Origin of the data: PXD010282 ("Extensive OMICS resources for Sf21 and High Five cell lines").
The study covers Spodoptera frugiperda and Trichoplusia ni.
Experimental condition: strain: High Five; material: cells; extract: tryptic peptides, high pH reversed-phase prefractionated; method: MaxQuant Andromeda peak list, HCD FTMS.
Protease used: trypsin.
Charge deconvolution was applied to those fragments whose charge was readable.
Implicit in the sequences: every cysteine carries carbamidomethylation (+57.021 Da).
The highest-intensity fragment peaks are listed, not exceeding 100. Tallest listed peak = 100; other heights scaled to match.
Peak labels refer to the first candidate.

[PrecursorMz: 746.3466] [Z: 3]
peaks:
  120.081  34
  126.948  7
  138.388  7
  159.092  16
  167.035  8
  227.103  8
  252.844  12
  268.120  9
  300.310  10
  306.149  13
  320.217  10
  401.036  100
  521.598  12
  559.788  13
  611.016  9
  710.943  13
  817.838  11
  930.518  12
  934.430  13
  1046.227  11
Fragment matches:
y16++: 934.430
b14++: 817.838
Best candidate: TMHGLM(ox)ETNNQLTM(ox)LDVEK
Conf.: 0.25
Other candidates: TM(ox)HGLMETNNQLTM(ox)LDVEK, 0.15; TM(ox)HGLM(ox)ETNNQLTMLDVEK, 0.15
These differ only in where the modification sits.
Measured neutral mass: 2236.018 Da